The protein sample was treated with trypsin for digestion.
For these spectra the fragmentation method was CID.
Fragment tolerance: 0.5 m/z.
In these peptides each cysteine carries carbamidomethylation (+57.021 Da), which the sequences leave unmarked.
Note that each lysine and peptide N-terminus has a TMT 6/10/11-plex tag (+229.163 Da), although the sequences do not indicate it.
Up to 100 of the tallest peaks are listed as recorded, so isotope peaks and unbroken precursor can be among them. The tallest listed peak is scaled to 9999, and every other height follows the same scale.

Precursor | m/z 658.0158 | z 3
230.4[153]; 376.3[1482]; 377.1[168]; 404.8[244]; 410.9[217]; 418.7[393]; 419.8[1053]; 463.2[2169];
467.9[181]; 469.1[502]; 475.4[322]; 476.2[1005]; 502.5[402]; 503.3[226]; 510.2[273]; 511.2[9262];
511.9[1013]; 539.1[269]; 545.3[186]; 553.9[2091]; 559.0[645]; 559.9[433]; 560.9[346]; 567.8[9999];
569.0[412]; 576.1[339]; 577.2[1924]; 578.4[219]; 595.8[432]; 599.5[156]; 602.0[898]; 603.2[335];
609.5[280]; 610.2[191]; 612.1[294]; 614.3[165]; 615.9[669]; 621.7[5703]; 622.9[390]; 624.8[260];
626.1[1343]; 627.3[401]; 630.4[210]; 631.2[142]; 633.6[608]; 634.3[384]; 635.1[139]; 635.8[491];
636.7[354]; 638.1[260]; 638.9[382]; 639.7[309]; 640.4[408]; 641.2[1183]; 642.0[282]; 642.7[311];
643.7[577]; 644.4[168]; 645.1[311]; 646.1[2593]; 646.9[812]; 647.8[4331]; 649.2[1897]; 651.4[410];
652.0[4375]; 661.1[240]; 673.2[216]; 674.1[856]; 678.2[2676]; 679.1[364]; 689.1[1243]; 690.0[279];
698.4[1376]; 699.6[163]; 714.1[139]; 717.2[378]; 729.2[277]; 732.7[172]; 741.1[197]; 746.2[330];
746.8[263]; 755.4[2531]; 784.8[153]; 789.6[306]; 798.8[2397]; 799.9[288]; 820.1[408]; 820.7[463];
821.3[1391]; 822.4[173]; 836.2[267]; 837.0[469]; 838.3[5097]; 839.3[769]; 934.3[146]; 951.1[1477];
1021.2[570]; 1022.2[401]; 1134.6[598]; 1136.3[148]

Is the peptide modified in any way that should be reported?
The answer is no.

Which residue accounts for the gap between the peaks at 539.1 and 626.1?
Here the gap is 87.0, a match for serine (S) with its residue mass of 87.0.

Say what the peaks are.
{"376.3": "y1", "463.2": "y2", "577.2": "y3", "678.2": "y4", "838.3": "y5", "419.8": "y5^2", "511.9": "y7^2", "674.1": "y10^2", "539.1": "b3", "626.1": "b4", "1134.6": "b9", "567.8": "b9^2", "647.8": "b10^2", "698.4": "b11^2", "755.4": "b12^2", "798.8": "b13^2", "821.3": "y5-NH3", "476.2": "y6^2 or b7^2", "511.2": "b8^2 or a3", "652.0": "p-H2O^3", "377.1": "y1 M+1", "578.4": "y3 M+1", "679.1": "y4 M+1", "822.4": "y5-NH3 M+1", "839.3": "y5 M+1"}

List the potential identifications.
- GHDSPINAICTNSK (firm, 99%)

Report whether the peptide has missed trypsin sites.
The peptide contains none.

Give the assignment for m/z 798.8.
The annotation at m/z 798.8 is b13^2, which stands for the first 13 residues (GHDSPINAICTNS), charge 2+.